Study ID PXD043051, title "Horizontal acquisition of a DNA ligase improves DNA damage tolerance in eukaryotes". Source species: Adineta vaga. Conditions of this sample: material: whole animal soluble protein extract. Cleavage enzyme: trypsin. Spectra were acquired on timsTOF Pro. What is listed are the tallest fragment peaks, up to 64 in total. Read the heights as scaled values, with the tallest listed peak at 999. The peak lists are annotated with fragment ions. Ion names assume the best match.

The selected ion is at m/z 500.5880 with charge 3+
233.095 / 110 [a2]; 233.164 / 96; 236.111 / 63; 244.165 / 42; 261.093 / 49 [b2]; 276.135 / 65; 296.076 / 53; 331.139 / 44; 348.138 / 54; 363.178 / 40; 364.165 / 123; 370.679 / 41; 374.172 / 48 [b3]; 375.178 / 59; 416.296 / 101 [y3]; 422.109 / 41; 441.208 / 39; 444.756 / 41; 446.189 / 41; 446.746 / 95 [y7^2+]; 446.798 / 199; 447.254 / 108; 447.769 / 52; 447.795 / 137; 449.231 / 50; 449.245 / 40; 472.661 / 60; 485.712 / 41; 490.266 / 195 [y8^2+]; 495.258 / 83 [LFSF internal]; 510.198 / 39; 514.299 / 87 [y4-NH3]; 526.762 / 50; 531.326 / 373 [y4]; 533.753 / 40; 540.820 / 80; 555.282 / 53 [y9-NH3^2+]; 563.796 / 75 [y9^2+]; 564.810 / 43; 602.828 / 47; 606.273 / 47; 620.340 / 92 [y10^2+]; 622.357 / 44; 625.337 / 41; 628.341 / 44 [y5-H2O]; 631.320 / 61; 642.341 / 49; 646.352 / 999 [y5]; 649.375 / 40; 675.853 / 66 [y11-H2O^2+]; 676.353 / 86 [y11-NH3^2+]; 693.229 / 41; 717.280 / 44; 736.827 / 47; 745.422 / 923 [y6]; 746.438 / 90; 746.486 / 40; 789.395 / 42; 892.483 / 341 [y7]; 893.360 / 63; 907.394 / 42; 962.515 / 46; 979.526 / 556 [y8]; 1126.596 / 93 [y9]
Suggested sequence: MELFSFVDDIKR (99%)
Modified residues: none
Elemental formula: C68H106N16O20S
Monoisotopic mass: 1498.7490 Da
Precursor mass error: -4.5 ppm
Share of listed intensity explained: 64%
Backbone bonds with an ion: 8 of 11
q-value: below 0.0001